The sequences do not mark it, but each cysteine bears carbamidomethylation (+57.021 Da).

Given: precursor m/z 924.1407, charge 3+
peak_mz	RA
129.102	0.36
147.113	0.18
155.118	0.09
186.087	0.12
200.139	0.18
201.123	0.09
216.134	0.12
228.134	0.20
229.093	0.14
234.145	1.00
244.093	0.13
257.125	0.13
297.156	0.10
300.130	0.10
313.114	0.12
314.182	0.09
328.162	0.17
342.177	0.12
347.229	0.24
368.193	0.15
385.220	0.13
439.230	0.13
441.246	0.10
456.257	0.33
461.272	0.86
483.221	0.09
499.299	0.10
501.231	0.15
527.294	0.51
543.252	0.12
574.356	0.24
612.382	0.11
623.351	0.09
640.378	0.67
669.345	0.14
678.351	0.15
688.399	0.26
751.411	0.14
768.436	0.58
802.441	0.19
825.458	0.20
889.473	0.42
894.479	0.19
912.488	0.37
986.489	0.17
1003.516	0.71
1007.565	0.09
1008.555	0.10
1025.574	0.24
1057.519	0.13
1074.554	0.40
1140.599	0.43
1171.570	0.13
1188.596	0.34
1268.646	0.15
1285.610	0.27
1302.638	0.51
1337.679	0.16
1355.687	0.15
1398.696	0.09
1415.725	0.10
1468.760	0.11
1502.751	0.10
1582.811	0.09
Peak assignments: 147.113 -> y1 | 234.145 -> y2 | 347.229 -> y3 | 461.272 -> y4 | 574.356 -> y5 | 688.399 -> y6 | 802.441 -> y7 | 889.473 -> y8 | 1003.516 -> y9 | 1074.554 -> y10 | 1188.596 -> y11 | 1302.638 -> y12 | 1415.725 -> y13 | 1502.751 -> y14 | 200.139 -> b2 | 314.182 -> b3 | 385.220 -> b4 | 456.257 -> b5 | 527.294 -> b6 | 640.378 -> b7 | 768.436 -> b8 | 825.458 -> b9 | 912.488 -> b10 | 1025.574 -> b11 | 1140.599 -> b12 | 1355.687 -> b14 | 678.351 -> b14 2+ | 1582.811 -> b16 | 129.102 -> y1-H2O | 216.134 -> y2-H2O | 986.489 -> y9-NH3 | 1057.519 -> y10-NH3 | 1171.570 -> y11-NH3 | 1285.610 -> y12-NH3 | 1398.696 -> y13-NH3 | 297.156 -> b3-NH3 | 368.193 -> b4-NH3 | 439.230 -> b5-NH3 | 623.351 -> b7-NH3 | 751.411 -> b8-NH3 | 894.479 -> b10-H2O | 1007.565 -> b11-H2O | 1008.555 -> b11-NH3 | 1337.679 -> b14-H2O | 669.345 -> b14-H2O 2+ | 499.299 -> a6 | 612.382 -> a7 | 186.087 -> internal AN | 201.123 -> internal SL | 228.134 -> internal LN | 229.093 -> internal NN | 244.093 -> internal DQ | 257.125 -> internal ANA | 300.130 -> internal NNA | 328.162 -> internal ANAA | 342.177 -> internal LNN
Best hit: KANAAALQGSLDQSLNNANSNNINISK
Confidence: confident, 99%
PTMs: none
Monoisotopic mass: 2769.4005 Da
Cleavages seen: 25 of 26
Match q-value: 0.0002
Specificity: one end was not made by the enzyme
Order taken from the database: K1-A2

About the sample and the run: Origin (species): Prevotella intermedia ATCC 25611 = DSM 20706. Recorded for this sample: strain: ATCC 25611. The sample was digested using trypsin. The instrument in this experiment was Orbitrap Fusion Lumos.